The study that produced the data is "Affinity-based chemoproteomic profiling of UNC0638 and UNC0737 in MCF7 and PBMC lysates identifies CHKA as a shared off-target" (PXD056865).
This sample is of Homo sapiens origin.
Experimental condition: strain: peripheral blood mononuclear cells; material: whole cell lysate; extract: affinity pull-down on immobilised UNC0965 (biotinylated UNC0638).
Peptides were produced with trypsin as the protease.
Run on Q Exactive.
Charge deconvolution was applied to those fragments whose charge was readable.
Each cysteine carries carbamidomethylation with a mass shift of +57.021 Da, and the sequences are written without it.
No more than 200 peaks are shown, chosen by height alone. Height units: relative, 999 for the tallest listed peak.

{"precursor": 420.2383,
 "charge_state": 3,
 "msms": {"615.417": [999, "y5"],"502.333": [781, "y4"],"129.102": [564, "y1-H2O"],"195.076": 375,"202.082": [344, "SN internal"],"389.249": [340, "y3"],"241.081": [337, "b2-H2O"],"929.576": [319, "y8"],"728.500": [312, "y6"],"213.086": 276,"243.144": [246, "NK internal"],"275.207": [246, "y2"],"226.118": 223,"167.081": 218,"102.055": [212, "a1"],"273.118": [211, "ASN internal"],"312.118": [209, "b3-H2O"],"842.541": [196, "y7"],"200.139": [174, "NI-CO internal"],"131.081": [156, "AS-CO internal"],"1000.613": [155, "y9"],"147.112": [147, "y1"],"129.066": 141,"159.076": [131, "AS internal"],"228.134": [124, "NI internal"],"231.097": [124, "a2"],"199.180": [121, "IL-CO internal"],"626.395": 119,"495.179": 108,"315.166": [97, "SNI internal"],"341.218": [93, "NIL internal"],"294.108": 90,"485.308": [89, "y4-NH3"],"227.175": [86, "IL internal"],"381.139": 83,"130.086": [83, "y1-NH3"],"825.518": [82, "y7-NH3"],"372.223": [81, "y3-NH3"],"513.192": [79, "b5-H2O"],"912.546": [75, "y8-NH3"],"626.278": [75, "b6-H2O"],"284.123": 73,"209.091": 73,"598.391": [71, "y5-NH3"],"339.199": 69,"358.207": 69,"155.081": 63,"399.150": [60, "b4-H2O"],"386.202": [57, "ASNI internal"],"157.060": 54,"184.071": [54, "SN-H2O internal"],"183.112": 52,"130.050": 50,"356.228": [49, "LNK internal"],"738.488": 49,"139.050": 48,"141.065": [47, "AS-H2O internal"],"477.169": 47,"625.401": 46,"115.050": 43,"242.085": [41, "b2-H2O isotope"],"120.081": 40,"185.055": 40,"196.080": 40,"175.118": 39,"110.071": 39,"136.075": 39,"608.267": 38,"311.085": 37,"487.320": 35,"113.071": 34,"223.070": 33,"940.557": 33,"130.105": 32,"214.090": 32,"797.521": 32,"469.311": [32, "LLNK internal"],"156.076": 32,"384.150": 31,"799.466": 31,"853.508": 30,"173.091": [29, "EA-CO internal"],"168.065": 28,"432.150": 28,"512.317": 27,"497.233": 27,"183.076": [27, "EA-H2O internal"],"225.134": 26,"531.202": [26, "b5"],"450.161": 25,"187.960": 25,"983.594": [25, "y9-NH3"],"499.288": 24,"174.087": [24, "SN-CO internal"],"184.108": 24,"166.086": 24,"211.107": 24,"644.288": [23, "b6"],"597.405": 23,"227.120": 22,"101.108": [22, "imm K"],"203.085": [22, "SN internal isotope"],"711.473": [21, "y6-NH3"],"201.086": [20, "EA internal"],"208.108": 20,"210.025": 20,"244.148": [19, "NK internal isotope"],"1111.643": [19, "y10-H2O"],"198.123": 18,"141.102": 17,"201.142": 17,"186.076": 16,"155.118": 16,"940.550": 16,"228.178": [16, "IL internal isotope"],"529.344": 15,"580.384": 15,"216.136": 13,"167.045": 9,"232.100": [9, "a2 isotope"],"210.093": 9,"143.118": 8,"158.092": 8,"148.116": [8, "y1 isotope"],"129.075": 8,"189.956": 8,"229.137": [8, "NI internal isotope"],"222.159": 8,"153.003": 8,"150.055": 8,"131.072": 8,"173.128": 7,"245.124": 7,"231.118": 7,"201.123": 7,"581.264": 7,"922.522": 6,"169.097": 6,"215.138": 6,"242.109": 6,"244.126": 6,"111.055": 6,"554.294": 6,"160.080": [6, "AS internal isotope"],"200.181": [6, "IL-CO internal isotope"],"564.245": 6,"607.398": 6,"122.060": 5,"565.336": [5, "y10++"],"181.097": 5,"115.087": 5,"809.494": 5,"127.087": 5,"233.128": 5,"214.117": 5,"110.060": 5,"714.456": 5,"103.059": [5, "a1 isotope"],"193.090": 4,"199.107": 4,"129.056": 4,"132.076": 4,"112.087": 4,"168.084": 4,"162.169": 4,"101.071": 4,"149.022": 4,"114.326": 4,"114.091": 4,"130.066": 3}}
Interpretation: EEASNILLNKK (confidence 99%)
Modified residues: none
Molecular formula: C54H95N15O19
Mass error: +0.2 ppm
Cleavages seen: 10 of 10
Protein: Unconventional myosin-If (MYO1F, O00160)
Residues: 718-728
Residues whose order the peaks leave open: none